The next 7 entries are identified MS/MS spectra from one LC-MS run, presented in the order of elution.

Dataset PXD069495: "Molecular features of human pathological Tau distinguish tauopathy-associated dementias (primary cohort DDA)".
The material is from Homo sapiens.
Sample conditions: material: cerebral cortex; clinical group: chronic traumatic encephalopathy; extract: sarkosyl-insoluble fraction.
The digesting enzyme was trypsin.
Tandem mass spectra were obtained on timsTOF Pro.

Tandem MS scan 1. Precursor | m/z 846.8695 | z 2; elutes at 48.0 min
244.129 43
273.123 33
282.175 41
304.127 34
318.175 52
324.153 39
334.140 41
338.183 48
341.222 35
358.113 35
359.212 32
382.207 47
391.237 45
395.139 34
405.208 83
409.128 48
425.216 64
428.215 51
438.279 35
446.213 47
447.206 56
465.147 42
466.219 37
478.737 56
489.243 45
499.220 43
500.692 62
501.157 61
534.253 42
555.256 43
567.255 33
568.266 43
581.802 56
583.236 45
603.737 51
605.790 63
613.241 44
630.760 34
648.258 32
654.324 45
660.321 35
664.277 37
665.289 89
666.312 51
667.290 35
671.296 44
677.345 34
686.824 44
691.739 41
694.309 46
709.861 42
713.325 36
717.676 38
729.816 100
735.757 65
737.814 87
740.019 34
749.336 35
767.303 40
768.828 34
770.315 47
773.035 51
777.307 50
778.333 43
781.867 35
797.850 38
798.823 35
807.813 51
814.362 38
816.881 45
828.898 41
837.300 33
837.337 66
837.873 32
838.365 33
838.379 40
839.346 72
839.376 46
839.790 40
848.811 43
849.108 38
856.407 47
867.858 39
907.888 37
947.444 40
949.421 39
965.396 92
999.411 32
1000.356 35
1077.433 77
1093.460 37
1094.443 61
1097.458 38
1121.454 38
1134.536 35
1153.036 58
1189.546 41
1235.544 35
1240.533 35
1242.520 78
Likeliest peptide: FAAYFQQGDMESNGK (99%)
Intensity explained: 18%
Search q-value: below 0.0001
From protein: Glucose-6-phosphate isomerase (GPI, P06744)
Peak identities: {"318.175": "y3", "405.208": "y4", "534.253": "y5", "648.258": "y6-NH3", "665.289": "y6", "737.814": "y13^2+", "837.337": "y8", "837.873": "precursor-H2O^2+", "838.365": "precursor-NH3^2+", "838.379": "b7-H2O", "839.376": "b7-NH3", "856.407": "b7", "965.396": "y9", "1093.460": "y10", "1240.533": "y11"}

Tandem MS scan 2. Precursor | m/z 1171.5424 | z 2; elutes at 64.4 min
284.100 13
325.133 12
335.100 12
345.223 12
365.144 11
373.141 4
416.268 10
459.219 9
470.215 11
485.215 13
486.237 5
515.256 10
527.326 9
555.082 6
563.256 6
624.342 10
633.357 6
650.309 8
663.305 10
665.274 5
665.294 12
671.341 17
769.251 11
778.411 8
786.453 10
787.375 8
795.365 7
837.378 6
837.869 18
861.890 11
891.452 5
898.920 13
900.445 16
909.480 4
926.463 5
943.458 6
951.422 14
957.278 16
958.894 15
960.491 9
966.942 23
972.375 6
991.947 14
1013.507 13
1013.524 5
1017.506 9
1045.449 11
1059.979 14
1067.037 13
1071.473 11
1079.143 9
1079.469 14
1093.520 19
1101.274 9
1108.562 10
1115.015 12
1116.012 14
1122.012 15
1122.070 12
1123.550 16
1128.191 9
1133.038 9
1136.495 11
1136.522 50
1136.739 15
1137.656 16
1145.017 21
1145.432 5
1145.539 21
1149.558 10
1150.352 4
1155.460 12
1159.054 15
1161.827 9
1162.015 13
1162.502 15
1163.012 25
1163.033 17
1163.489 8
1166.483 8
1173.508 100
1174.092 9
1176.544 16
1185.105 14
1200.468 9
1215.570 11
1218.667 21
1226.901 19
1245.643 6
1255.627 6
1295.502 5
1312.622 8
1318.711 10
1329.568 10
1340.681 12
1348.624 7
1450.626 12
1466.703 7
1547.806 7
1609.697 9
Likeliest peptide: AILQENGC[Propionamide]LSDSDM[Oxidation]FSQAGLR (90%)
Intensity explained: 10%
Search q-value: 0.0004
From protein: Leucine-rich PPR motif-containing protein, mitochondrial (LRPPRC, P42704)
Peak identities: {"345.223": "y3", "416.268": "y4", "665.294": "y12^2+", "778.411": "y7", "837.378": "y15^2+", "958.894": "y17^2+", "1013.507": "b9", "1079.469": "y19^2+", "1163.033": "precursor-NH3^2+", "1215.570": "b11", "1329.568": "y12"}

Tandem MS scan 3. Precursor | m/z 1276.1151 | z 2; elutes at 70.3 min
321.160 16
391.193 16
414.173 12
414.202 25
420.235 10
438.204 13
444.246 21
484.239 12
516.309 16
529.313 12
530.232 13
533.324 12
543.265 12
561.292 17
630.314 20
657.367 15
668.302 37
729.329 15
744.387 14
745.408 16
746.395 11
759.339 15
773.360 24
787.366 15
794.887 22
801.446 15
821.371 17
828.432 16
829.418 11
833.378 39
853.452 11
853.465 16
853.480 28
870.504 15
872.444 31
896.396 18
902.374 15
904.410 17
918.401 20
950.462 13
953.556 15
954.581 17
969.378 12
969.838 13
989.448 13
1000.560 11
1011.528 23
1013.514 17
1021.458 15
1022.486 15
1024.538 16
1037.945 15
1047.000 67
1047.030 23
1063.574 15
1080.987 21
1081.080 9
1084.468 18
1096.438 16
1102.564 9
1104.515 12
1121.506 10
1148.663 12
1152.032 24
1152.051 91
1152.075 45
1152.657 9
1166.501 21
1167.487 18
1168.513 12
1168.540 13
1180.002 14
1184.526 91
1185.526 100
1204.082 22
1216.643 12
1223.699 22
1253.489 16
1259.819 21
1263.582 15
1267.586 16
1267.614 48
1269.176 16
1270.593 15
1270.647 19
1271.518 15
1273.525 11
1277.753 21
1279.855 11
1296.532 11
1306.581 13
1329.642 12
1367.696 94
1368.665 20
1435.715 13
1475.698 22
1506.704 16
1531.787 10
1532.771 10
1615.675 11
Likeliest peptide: FTPNPEFSTYPPAATEGPNIVC[Propionamide]K (90%)
Intensity explained: 31%
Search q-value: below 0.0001
From protein: E3 ubiquitin-protein ligase RNF34 (RNF34, Q969K3)
Peak identities: {"321.160": "y2", "420.235": "y3", "668.302": "b6-H2O", "833.378": "b7", "989.448": "y18-NH3^2+", "1013.514": "y9-H2O", "1021.458": "b9", "1102.564": "y10", "1152.051": "y21^2+", "1166.501": "b10-H2O", "1167.487": "b10-NH3", "1184.526": "b10", "1185.526": "b10 M+1", "1263.582": "b11-H2O", "1267.586": "precursor-NH3^2+", "1270.647": "y12", "1367.696": "y13"}

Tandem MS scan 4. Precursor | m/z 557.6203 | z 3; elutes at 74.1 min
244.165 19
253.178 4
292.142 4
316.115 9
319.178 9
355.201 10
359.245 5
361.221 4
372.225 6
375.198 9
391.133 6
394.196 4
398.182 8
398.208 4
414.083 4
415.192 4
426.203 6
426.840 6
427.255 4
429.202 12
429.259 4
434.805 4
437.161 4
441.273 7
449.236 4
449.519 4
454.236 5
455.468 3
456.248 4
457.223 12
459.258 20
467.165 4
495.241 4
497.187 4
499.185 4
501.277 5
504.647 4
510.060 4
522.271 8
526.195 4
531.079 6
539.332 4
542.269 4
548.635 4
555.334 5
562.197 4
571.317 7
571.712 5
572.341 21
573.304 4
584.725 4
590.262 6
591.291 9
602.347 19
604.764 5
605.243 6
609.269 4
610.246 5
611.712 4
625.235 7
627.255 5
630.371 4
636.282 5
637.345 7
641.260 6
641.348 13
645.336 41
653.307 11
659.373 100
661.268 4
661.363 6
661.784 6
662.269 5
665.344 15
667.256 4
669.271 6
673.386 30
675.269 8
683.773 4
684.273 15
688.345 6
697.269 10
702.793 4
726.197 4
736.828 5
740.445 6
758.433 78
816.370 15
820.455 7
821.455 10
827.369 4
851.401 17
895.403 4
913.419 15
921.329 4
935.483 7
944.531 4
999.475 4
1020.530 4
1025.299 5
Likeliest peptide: YPHPGLADFADNLIK (99%)
Intensity explained: 16%
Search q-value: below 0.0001
From protein: Rho guanine nucleotide exchange factor TIAM2 (TIAM2, Q8IVF5)
Peak identities: {"244.165": "y4^2+", "398.182": "b3", "426.203": "b8^2+", "495.241": "b4", "602.347": "y5", "637.345": "y12^2+", "665.344": "b6", "673.386": "y6", "820.455": "y7", "851.401": "b8", "935.483": "y8"}

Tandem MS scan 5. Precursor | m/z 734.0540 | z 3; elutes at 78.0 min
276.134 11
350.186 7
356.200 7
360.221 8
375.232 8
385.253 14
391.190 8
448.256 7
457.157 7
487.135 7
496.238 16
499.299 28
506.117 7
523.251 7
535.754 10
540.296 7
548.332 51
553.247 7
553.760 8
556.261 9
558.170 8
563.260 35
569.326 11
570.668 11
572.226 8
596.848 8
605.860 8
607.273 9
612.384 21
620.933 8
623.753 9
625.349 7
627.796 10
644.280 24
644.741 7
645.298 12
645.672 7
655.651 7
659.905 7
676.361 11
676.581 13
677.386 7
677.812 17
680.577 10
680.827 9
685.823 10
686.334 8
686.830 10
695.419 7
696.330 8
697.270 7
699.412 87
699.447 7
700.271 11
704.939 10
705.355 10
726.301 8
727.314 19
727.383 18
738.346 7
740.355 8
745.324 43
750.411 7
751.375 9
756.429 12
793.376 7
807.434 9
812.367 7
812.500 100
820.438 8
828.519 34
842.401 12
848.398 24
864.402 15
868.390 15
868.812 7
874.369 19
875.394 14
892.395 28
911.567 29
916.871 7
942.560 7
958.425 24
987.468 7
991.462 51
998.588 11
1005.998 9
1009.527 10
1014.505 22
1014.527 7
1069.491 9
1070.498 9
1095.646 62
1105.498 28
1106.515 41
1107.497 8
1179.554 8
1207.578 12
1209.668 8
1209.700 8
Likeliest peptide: SHQQYTFVNPSVLSLNPIR (99%)
Intensity explained: 45%
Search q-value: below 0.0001
From protein: Plexin-A2 (PLXNA2, O75051)
Peak identities: {"385.253": "y3", "496.238": "b8^2+", "499.299": "y4", "548.332": "y10^2+", "596.848": "y11-NH3^2+", "612.384": "y5", "644.280": "b5", "645.298": "b11^2+", "685.823": "b12-H2O^2+", "699.412": "y6", "727.314": "b6-H2O", "745.324": "b6", "751.375": "b13^2+", "812.500": "y7", "864.402": "a7", "892.395": "b7", "911.567": "y8", "991.462": "b8", "998.588": "y9", "1095.646": "y10", "1105.498": "b9", "1209.700": "y11"}

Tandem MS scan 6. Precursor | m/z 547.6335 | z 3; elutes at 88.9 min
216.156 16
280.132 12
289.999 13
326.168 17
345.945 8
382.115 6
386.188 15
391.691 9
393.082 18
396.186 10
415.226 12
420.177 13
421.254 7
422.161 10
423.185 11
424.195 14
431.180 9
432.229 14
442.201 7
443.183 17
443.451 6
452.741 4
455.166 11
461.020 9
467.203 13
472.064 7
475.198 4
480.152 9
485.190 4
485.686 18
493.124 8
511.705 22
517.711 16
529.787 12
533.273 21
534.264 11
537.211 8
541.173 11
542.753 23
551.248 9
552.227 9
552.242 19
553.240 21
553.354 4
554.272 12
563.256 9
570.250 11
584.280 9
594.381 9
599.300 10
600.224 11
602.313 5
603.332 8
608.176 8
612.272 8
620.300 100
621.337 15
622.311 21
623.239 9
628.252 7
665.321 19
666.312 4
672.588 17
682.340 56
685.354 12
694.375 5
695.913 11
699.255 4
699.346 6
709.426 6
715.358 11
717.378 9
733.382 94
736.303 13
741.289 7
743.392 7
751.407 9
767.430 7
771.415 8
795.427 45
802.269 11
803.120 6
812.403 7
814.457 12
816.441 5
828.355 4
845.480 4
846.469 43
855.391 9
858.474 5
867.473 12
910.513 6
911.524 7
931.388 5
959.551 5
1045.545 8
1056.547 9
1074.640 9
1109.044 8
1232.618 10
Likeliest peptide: QDPVELLLLSTQER (90%)
Intensity explained: 34%
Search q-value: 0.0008
From protein: Diacylglycerol lipase-alpha (DAGLA, Q9Y4D2)
Peak identities: {"326.168": "internal PVE", "415.226": "y7-NH3^2+", "423.185": "b4-NH3", "533.273": "y4", "551.248": "b5-H2O", "552.227": "b5-NH3", "620.300": "y5", "665.321": "b6-NH3", "682.340": "b6", "733.382": "y6", "767.430": "a7", "795.427": "b7", "846.469": "y7", "959.551": "y8"}

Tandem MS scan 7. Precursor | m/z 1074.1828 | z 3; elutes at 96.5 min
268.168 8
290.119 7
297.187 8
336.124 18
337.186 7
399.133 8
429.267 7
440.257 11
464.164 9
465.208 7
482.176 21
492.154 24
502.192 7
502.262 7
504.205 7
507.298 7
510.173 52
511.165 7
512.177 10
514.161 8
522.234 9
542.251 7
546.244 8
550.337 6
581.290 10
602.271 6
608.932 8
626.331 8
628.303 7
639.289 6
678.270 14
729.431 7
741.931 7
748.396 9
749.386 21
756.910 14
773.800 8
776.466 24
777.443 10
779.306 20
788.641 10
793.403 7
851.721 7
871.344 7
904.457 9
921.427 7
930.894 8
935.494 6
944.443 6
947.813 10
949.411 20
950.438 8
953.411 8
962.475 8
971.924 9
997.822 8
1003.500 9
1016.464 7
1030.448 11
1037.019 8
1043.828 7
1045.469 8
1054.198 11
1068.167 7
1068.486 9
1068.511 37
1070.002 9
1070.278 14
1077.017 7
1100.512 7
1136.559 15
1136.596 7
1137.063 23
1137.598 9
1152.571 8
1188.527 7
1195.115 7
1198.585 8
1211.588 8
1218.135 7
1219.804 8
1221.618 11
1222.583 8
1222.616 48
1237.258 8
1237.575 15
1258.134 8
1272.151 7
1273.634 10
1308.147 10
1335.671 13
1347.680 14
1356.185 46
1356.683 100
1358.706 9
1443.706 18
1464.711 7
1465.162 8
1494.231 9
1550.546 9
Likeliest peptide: SM[Oxidation]TC[Propionamide]PATGIPEDMLTHIGSVASSVPLEDFK (90%)
Intensity explained: 42%
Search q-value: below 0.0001
From protein: 2-oxoglutarate dehydrogenase-like, mitochondrial (OGDHL, Q9ULD0)
Peak identities: {"268.168": "internal GIP", "336.124": "b3", "482.176": "a4", "492.154": "b4-H2O", "502.262": "y9-H2O^2+", "510.173": "b4", "678.270": "b6", "748.396": "y6", "779.306": "b7", "793.403": "y15^2+", "949.411": "b9", "962.475": "y27^3+", "971.924": "b18^2+", "1003.500": "y9-H2O", "1068.167": "precursor-H2O^3+", "1068.511": "precursor-NH3^3+", "1100.512": "b21^2+", "1136.559": "y21^2+", "1137.063": "y21^2+ M+1", "1221.618": "y23^2+", "1272.151": "y24^2+", "1335.671": "y13", "1347.680": "y26-NH3^2+", "1356.185": "y26^2+", "1356.683": "y26^2+ M+1"}